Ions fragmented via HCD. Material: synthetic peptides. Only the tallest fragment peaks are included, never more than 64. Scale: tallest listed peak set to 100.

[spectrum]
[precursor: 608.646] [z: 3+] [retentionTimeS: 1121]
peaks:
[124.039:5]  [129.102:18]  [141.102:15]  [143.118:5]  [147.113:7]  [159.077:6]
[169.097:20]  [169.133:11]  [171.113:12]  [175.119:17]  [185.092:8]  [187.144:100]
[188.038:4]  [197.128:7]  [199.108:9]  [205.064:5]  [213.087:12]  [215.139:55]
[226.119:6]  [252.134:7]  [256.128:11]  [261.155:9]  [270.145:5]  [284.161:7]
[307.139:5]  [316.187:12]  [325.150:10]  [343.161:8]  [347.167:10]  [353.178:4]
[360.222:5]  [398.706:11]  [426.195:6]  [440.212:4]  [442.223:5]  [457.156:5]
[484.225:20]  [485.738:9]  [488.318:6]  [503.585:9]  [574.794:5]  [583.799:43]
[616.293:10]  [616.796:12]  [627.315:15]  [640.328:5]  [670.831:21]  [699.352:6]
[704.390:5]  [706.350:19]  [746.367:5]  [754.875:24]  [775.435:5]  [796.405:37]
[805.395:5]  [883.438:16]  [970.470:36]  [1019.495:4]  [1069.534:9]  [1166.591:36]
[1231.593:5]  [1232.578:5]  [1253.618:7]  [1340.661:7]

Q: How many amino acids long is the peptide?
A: A total of 18 residues.

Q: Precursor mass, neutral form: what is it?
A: 1822.916 Da, which is the difference m/z − 1.00728 multiplied by 3.

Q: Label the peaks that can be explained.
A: a_2 (187.144); b_2 (215.139); y_11^2 (583.799); y_7 (796.405); y_11 (1166.591); y_9 (970.470); y_15^2 (754.875); y_13^2 (670.831); y_4 (484.225); internal PA (169.097); y_14^2 (706.350); y_1 (175.119); y_8 (883.438); y_12^2 (627.315); internal PA-CO (141.102); b_3 (316.187); internal TP-CO (171.113); internal PAS (256.128); y_7^2 (398.706); y_3 (347.167); y_10 (1069.534); y_15^3 (503.585); y_9^2 (485.738); internal TP (199.108); internal PASS (343.161); internal SP (185.092); y_13 (1340.661); internal SPV (284.161); b_2-H2O (197.128); y_12 (1253.618); internal TPA-H2O (252.134); internal AS (159.077); y_6 (699.352); y_16^2 (805.395); internal TPA (270.145); y_15-NH3^2 (746.367); y_11-H2O^2 (574.794); b_7-H2O (640.328); y_8^2 (442.223); internal PASSP (440.212)

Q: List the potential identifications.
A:
1. TLTPASSPVSSPSKHGDR (firm)